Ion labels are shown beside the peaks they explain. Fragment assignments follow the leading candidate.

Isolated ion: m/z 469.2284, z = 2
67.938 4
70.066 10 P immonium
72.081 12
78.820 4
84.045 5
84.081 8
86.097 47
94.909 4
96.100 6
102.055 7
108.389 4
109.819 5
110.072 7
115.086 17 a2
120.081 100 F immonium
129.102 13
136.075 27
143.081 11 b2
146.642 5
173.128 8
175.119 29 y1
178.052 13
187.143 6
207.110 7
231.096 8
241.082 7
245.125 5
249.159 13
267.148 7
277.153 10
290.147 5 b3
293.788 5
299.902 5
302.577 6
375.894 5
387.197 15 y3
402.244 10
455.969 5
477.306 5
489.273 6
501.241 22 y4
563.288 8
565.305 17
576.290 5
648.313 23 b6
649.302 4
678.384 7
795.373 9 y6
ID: AAFFNPDR
P(correct): 99%
Modifications: none
Formula: C43H60N12O12
Calculated monoisotopic mass: 936.4454 Da
Cleavages seen: 6 of 7
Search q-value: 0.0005
Observed mass: 936.442 Da

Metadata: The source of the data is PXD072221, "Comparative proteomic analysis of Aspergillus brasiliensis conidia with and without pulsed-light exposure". The sample under study is from Aspergillus brasiliensis CBS 101740. Sample conditions: strain: CBS 101740; material: conidia; treatment: pulsed light; dose: 1.24 J/cm2. The digesting enzyme was trypsin. Spectrometer: Q Exactive HF.